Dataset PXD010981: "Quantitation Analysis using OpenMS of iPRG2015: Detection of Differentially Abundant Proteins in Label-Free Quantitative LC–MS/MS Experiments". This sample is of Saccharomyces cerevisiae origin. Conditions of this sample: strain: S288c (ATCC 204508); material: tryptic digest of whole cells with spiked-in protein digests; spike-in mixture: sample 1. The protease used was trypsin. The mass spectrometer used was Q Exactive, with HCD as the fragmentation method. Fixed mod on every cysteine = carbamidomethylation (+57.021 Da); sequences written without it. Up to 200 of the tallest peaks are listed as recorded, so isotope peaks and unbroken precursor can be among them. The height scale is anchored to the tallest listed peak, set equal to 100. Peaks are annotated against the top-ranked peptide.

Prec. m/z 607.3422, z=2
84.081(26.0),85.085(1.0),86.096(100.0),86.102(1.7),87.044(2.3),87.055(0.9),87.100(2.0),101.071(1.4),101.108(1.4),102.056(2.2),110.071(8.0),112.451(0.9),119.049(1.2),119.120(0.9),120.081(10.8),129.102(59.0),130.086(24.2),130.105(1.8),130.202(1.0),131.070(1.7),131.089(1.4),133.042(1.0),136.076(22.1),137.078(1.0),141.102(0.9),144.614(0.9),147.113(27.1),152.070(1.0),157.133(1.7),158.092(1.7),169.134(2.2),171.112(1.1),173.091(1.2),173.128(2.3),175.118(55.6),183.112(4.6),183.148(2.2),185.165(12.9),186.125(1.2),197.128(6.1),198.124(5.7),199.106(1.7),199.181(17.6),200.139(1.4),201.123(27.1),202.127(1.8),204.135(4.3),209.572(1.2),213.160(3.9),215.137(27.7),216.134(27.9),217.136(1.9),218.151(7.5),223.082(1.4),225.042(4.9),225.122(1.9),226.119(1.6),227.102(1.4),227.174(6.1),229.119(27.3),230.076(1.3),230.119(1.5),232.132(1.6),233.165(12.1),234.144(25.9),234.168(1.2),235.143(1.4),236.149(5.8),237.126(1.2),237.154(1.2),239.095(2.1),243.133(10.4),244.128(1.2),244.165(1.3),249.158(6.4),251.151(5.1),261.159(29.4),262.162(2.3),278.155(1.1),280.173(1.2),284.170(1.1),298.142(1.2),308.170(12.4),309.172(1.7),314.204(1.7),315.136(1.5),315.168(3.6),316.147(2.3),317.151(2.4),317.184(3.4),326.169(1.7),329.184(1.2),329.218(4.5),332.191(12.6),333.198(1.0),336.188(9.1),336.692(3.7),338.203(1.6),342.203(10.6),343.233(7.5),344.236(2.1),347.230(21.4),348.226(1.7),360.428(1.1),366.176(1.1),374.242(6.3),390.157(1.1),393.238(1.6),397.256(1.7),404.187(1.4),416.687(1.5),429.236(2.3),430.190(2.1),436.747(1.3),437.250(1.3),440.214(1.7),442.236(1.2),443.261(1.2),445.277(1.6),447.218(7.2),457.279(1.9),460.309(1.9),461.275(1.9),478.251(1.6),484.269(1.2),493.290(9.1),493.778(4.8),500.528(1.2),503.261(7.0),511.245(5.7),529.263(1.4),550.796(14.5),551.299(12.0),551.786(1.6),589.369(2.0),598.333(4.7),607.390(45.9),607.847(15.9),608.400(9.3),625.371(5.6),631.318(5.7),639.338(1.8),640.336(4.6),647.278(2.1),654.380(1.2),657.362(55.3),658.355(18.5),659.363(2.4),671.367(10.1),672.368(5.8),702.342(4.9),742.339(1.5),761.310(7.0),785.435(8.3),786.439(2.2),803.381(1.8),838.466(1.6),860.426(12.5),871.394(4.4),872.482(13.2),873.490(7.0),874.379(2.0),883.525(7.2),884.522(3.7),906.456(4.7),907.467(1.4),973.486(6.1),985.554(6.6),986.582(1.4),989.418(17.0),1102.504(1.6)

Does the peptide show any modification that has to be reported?
No, none.

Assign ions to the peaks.
147.113: y1
218.151: y2
332.191: y3
447.218: y4
657.362: y6
329.184: y6^2
872.482: y8
436.747: y8^2
985.554: y9
493.290: y9^2
550.796: y10^2
229.119: b2
342.203: b3
429.236: b4
654.380: b6
129.102: y1-H2O
130.086: y1-NH3
200.139: y2-H2O
315.168: y3-NH3
430.190: y4-NH3
639.338: y6-H2O
640.336: y6-NH3
201.123: a2
314.204: a3
598.333: precursor-H2O^2
326.169: int PID
329.218: int LSK
440.214: int PIDN
84.081: K-NH3 immonium
86.096: L/I immonium
87.055: N immonium
101.108: K immonium
85.085: K-NH3 immonium iso1
130.105: y1-H2O iso1
202.127: a2 iso1
333.198: y3 iso1
437.250: y8^2 iso1
551.299: y10^2 iso1
873.490: y8 iso1

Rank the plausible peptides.
IDLSKPIDNAK (99%)